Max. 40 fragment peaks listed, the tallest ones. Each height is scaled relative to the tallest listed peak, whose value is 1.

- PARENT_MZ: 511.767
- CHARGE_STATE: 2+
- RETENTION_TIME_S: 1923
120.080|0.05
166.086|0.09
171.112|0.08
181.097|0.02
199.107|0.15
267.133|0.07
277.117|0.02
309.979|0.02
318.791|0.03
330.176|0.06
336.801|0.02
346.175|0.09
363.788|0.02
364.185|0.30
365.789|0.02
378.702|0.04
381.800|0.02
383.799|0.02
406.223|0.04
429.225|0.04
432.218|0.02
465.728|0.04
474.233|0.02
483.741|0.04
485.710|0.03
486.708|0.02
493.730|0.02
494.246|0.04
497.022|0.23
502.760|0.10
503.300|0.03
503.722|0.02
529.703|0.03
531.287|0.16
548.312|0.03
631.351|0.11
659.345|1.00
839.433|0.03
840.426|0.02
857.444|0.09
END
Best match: SRTSVQPTF
Reliability: 99%
Modified residues: none | Elemental formula: C44H71N13O15 | Theoretical neutral mass: 1021.5193 Da | Matched intensity: 77% | Backbone bonds with an ion: 5 of 8 | Protein match: E3 ubiquitin-protein ligase UBR4 (UBR4, Q5T4S7) | Position in protein: 3843-3851 | Measured neutral mass: 1021.519 Da
Ion assignments: 659.345 is b6, 364.185 is y3, 531.287 is b5, 199.107 is int(PT), 631.351 is a6, 502.760 is prec-H2O++, 857.444 is b8, 166.086 is y1, 346.175 is y3-H2O, 171.112 is int(PT-CO), 267.133 is y2, 330.176 is b6++, 120.080 is immonium F, 429.225 is b8++, 378.702 is b7++, 839.433 is b8-H2O, 181.097 is int(PT-H2O), 474.233 is y4-H2O, 432.218 is b4

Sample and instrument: The sample originates from Homo sapiens. HLA ligandomics of clear cell renal cell carcinoma tumors, paired non-tumor kidney tissue and benign tissues was used to find tumor-exclusive HLA-presented peptides. These were intersected with ccRCC-enriched pathway genes from transcriptomics to propose immunotherapy targets. Conditions of this sample: material: tumor tissue; clinical group: clear cell renal cell carcinoma; extract: HLA class I peptides (W6/32 immunoprecipitation). The peptides were analyzed without enzymatic digestion. The measurements used LTQ Orbitrap as the mass spectrometer and HCD for fragmentation.